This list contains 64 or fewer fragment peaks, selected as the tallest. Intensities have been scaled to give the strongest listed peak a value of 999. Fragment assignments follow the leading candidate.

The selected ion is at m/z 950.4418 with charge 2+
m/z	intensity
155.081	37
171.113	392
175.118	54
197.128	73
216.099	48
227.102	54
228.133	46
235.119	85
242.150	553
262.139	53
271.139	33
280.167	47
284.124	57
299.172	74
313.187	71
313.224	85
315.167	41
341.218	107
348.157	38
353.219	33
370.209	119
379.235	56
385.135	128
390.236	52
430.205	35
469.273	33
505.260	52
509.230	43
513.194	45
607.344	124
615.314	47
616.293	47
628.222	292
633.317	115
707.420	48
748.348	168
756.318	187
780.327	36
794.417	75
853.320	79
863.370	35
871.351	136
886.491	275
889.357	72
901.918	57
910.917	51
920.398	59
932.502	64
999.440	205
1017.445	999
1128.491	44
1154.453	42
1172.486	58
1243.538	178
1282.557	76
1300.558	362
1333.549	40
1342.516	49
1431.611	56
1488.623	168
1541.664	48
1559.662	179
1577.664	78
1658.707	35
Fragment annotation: 262.139 = y2, 390.236 = y3, 505.260 = y4, 633.317 = y5, 748.348 = y6, 863.370 = y7, 920.398 = y8, 1017.445 = y9, 509.230 = y9(2+), 1243.538 = y11, 1300.558 = y12, 1431.611 = y13, 1488.623 = y14, 1559.662 = y15, 780.327 = y15(2+), 1658.707 = y16, 171.113 = b2, 242.150 = b3, 341.218 = b4, 469.273 = b6, 615.314 = y5-H2O, 616.293 = y5-NH3, 999.440 = y9-H2O, 1128.491 = y10-H2O, 1282.557 = y12-H2O, 1541.664 = y15-H2O, 313.224 = a4, 155.081 = GP internal, 227.102 = PE internal, 228.133 = VAG internal, 284.124 = GPE internal, 299.172 = AVAG internal, 385.135 = PGDD internal, 513.194 = PGDDQ internal, 628.222 = PGDDQD internal
Candidate: AVAVAGMGPEPGDDQDKDK [confident, 99%]
Protein: Cytosol aminopeptidase domain-containing protein (g.27273, A0A1B6GLC1)
Observed mass: 1898.869 Da

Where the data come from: The digestion used trypsin. Mass spectrometer used: Orbitrap Fusion Lumos.